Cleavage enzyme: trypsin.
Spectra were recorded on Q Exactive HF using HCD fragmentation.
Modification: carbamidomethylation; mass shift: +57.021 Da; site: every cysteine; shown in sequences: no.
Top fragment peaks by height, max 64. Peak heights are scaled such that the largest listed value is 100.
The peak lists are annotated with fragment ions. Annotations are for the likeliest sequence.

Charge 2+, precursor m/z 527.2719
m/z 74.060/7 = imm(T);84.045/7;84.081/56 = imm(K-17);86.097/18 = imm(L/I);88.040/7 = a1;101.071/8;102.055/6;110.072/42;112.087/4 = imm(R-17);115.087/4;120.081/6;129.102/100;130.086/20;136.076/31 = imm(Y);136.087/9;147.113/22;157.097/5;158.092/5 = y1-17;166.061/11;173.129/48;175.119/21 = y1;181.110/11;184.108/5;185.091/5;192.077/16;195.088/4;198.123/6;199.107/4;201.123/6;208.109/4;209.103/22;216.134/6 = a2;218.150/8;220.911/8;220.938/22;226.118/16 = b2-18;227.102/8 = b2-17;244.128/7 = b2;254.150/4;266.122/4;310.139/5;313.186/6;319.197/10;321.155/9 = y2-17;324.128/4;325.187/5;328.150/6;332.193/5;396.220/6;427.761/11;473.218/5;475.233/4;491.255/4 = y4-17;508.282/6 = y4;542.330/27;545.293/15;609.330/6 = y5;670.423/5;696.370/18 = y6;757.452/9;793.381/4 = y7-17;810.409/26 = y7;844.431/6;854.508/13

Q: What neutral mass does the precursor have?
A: 1052.529 Da; that is (m/z − 1.00728) times 2.

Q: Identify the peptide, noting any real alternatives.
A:
#1 DKNSTGIYR | 99%

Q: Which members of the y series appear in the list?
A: y1, y4, y5, y6 and y7.